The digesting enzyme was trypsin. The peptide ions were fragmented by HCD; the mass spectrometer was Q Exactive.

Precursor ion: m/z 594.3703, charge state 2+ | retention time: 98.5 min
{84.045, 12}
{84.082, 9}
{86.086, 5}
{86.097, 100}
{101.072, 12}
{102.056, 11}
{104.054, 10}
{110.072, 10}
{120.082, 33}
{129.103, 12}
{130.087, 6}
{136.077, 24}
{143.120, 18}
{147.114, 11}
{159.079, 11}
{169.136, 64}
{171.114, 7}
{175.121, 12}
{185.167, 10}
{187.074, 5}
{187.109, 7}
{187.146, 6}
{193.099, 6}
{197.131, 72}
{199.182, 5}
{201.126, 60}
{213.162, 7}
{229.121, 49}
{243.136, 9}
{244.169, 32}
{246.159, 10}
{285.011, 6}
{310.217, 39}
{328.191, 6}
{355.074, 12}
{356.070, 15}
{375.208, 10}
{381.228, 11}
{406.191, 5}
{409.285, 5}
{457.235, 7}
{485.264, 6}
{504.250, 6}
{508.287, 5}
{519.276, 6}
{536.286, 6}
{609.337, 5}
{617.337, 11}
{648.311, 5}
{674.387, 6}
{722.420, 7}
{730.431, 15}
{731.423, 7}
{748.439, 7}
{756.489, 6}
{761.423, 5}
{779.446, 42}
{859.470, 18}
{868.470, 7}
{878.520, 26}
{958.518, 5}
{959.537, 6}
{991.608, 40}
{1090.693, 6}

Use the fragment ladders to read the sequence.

Charge 2+ and m/z 594.3703 put the neutral mass of the precursor at 1186.726 Da.

y ions in order from the C-terminus, measured from water plus a proton (19.018):
y1 147.114: +128.096 = K
y2 244.169: +97.055 = P
y3 381.228: +137.059 = H
y5 609.337: +228.109 = a gap, perhaps D + L/I, or E + V, or M + P
y6 722.420: +113.083 = L/I
y7 779.446: +57.026 = G
y8 878.520: +99.074 = V
y9 991.608: +113.088 = L/I
y10 1090.693: +99.085 = V
From: last y ion; to: whole peptide (MH+); difference: 97.04 = P

b series, read from the N-terminus, beginning at a proton (1.007):
b2 197.131: +196.124 = a gap, perhaps P + V
b3 310.217: +113.086 = L/I
b4 409.285: +99.068 = V

Reading, N- to C-terminus: PVLVGL<228.109>HPK (unresolved stretches are given as masses). I and L are not distinguished.

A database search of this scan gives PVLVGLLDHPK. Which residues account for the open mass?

LD accounts for the 228.109 gap (calc. 228.111).
Peptide mass: 1186.707 Da (calculated).

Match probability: 99%
Identified fragments: [(147.11, "y1"), (244.17, "y2"), (381.23, "y3"), (609.34, "y5"), (722.42, "y6"), (779.45, "y7"), (878.52, "y8"), (991.61, "y9"), (1090.69, "y10"), (197.13, "b2"), (310.22, "b3"), (409.29, "b4"), (129.10, "y1-H2O"), (130.09, "y1-NH3"), (761.42, "y7-H2O"), (169.14, "a2"), (143.12, "internal-GL-CO"), (171.11, "internal-GL"), (185.17, "internal-VL-CO"), (201.13, "internal-LD-CO"), (213.16, "internal-VL"), (229.12, "internal-LD"), (84.08, "K-NH3 immonium"), (86.10, "L/I immonium"), (110.07, "H immonium")]